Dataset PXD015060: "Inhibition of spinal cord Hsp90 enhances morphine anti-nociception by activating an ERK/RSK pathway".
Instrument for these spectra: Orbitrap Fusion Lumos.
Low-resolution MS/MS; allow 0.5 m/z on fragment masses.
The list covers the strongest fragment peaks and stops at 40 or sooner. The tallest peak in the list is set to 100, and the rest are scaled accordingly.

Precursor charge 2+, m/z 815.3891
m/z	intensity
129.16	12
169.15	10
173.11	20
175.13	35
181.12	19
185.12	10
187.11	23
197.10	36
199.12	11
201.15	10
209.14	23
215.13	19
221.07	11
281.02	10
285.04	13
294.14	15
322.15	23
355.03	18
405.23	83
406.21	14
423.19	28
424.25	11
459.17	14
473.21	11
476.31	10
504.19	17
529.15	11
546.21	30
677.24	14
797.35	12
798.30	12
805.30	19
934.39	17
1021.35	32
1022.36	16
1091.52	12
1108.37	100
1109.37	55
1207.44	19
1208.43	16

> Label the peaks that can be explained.
y1 (175.13), y3 (459.17), y4 (546.21), y5 (677.24), y6 (805.30), y7 (934.39), y8 (1021.35), y9 (1108.37), y10 (1207.44), b2 (209.14), b4 (423.19), y4-NH3 (529.15), b4-H2O (405.23), b5-H2O (504.19), a2 (181.12), a3 (294.14), a8 (797.35), y2 or b3 (322.15), b4-H2O iso1 (406.21), y8 iso1 (1022.36), y9 iso1 (1109.37), y10 iso1 (1208.43)

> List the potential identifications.
(-h2o)-EPITVSSEQMSHFR (99%)